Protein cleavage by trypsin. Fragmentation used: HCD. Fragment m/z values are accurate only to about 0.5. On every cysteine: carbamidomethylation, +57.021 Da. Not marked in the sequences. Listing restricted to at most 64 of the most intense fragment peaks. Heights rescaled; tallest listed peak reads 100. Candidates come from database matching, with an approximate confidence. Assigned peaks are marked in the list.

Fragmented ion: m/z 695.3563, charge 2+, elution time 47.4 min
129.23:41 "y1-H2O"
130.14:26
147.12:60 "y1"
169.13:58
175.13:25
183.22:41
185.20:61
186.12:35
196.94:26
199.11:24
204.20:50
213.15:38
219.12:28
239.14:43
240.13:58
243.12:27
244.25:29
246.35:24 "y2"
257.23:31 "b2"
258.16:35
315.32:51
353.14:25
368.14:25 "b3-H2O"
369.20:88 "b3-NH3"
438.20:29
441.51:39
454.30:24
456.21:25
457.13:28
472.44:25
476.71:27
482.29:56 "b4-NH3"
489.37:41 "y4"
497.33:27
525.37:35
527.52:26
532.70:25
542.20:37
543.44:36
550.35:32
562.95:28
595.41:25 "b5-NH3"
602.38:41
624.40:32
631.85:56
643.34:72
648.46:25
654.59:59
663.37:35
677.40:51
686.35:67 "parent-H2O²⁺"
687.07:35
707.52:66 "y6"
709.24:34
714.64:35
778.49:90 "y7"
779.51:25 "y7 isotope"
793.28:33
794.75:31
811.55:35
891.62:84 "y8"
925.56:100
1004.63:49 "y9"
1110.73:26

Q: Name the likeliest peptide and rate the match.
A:
#1 QQELLAAM(ox)DQVK - 99%

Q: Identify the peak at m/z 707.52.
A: The peak at m/z 707.52 is assigned to y6, which represents the last 6 residues (AMDQVK), charge 1+.